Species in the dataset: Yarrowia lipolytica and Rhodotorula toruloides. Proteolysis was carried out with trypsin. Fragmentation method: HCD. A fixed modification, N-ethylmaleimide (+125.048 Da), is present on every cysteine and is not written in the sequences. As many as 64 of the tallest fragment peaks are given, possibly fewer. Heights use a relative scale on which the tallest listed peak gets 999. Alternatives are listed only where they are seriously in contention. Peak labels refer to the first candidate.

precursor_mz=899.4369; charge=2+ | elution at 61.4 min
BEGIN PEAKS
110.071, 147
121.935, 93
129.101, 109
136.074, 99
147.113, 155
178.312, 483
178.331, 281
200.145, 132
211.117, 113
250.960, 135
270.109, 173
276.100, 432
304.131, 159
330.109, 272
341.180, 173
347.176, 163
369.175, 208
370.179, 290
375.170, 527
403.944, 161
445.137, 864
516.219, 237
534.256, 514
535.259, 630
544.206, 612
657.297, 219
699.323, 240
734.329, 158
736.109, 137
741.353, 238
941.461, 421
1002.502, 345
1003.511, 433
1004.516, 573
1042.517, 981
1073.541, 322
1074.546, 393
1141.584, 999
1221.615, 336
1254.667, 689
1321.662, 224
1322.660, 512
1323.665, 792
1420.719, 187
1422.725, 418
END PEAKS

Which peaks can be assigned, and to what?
{"1141.584": "y11", "1042.517": "y10", "445.137": "b3", "1254.667": "y12", "544.206": "b4", "941.461": "y9", "330.109": "b2", "741.353": "y7", "657.297": "b5", "147.113": "y1", "110.071": "imm. H", "129.101": "y1-H2O"}

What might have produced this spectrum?
TCDVIVTSLAHDEAAK
Match probability: 0.99